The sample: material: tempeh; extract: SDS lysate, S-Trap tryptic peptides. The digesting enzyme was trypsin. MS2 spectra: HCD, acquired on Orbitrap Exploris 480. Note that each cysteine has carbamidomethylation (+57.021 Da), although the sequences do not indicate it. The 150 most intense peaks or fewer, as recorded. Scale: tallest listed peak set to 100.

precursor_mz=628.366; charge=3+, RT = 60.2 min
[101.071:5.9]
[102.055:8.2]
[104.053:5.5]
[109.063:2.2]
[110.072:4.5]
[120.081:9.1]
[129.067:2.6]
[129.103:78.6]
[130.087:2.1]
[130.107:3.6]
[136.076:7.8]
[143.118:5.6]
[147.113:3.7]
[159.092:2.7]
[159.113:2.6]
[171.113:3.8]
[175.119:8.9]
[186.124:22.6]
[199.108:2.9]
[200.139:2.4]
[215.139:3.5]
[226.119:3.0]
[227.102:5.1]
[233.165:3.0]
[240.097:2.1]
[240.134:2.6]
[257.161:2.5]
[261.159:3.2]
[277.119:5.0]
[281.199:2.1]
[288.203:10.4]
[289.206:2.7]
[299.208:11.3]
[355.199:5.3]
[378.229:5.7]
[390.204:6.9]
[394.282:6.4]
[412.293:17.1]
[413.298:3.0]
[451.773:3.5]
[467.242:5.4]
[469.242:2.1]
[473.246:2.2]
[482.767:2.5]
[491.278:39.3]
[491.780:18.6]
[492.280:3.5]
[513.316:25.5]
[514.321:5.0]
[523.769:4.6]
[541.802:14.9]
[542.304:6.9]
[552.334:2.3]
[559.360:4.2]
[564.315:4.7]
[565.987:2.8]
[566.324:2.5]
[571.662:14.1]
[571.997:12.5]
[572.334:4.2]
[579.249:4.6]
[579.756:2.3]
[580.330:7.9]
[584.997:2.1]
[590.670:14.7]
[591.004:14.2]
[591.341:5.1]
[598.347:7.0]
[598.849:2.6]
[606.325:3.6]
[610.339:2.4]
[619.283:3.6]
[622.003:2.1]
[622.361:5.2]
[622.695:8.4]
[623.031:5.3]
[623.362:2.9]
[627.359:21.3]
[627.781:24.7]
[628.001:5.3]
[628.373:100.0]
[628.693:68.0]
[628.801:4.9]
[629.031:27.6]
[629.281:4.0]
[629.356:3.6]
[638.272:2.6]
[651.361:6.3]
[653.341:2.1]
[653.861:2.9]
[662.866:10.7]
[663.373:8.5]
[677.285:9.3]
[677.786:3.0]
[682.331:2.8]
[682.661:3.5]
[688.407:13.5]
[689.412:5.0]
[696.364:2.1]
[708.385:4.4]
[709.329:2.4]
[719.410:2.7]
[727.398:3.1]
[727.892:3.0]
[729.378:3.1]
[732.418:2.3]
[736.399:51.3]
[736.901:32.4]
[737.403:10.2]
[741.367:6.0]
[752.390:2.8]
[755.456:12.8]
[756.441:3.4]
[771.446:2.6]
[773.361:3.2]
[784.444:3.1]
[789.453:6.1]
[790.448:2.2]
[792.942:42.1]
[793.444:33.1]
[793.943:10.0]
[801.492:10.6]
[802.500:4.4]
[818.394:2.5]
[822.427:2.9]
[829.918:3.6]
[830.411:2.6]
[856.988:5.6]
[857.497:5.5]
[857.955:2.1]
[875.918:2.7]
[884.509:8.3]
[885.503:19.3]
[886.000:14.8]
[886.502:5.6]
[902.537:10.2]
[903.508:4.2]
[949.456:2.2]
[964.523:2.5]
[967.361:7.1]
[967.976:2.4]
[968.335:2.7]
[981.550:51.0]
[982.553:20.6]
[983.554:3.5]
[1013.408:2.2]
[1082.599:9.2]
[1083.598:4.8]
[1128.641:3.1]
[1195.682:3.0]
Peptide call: LGKLFEITPEKNPQLR (confidence 0.99)
Modifications: none; Chemical formula: C86H143N23O24; Monoisotopic mass: 1882.0676 Da; Explained intensity: 59%; Bonds covered: 12 of 15; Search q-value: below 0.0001; Measured neutral mass: 1882.076 Da; Residues whose order the peaks leave open: P9-E10, K11-N12, P13-Q14
Annotated peaks: 101.071 [imm(Q)] | 102.055 [imm(E)] | 120.081 [imm(F)] | 143.118 [a2] | 171.113 [b2] | 175.119 [y1] | 186.124 [int GK] | 199.108 [int TP] | 215.139 [int IT] | 226.119 [int PQ] | 227.102 [int PE] | 233.165 [int LF-CO] | 257.161 [y4++] | 261.159 [int LF] | 277.119 [int FE] | 281.199 [b3-H2O] | 288.203 [y2] | 289.206 [y2 iso1] | 299.208 [b3] | 355.199 [int PEK] | 378.229 [y6++] | 390.204 [int LFE] | 394.282 [b4-H2O] | 412.293 [b4] | 413.298 [b4 iso1] | 451.773 [b8++] | 469.242 [int PEKN] | 482.767 [y8-NH3++] | 491.278 [y8++] | 491.780 [y8++ iso1] | 492.280 [y8++ iso2] | 513.316 [y4] | 514.321 [y4 iso1] | 541.802 [y9++] | 542.304 [y9++ iso1] | 559.360 [b5] | 571.662 [y14+++] | 571.997 [y14+++ iso1] | 572.334 [y14+++ iso2] | 590.670 [y15+++] | 591.004 [y15+++ iso1] | 591.341 [y15+++ iso2] | 598.347 [y10++] | 598.849 [y10++ iso1] | 622.361 [precursor-H2O+++] | 622.695 [precursor-NH3+++] | 623.031 [precursor-NH3+++ iso1] | 623.362 [precursor-NH3+++ iso2] | 653.861 [y11-H2O++] | 662.866 [y11++] | 663.373 [y11++ iso1] | 688.407 [b6] | 689.412 [b6 iso1] | 727.398 [y12-H2O++] | 736.399 [y12++] | 736.901 [y12++ iso1] | 737.403 [y12++ iso2] | 755.456 [y6] | 792.942 [y13++] | 793.444 [y13++ iso1] | 793.943 [y13++ iso2] | 801.492 [b7] | 802.500 [b7 iso1] | 856.988 [y14++] | 857.497 [y14++ iso1] | 885.503 [y15++] | 886.000 [y15++ iso1] | 886.502 [y15++ iso2] | 902.537 [b8] | 964.523 [y8-NH3] | 981.550 [y8] | 982.553 [y8 iso1] | 983.554 [y8 iso2] | 1082.599 [y9] | 1083.598 [y9 iso1] | 1128.641 [b10] | 1195.682 [y10]
Another precursor seems to contribute: RFYLAGNQEQEFLKYQQEQGGHQSQK [z=5] - 147.113 [y1] | 467.242 [b3] | 580.330 [b4] | 651.361 [b5] | 708.385 [b6] | 741.367 [y7] | 822.427 [b7]